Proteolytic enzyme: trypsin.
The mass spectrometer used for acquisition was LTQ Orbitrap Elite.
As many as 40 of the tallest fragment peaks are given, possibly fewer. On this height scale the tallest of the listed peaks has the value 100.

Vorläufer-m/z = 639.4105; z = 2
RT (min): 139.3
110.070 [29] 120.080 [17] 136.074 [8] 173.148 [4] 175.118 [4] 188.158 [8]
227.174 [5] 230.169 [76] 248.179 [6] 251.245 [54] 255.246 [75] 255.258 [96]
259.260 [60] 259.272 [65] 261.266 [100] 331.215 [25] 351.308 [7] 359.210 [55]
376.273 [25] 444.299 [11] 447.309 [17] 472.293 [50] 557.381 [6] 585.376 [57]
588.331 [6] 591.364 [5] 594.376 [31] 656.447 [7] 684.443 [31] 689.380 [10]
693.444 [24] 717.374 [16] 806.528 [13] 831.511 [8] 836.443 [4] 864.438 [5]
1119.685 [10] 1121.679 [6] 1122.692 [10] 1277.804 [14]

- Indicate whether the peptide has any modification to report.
  Yes. Modification(s): a TMT 6/10/11-plex tag on the N-terminus and a TMT 6/10/11-plex tag on K7.

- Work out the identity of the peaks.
  y1 +K[TMT6plex]: 376.273
y2 +A: 447.309
y3 +F: 594.376
y4 +V: 693.444
y5 +L: 806.528
b1 +[TMT6plex]-E: 359.210
b2 +L: 472.293
b3 +L: 585.376
b4 +V: 684.443
b5 +F: 831.511
a1: 331.215
a2: 444.299
a3: 557.381
a4: 656.447
p: 1277.804
imm(F): 120.080
tag ion: 230.169

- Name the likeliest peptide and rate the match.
  [TMT6plex]-ELLVFAK[TMT6plex] 0.99

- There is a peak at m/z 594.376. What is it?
  Ion: y3. m/z: 594.376. Corresponds to the last 3 residues (FAK), charge 1+.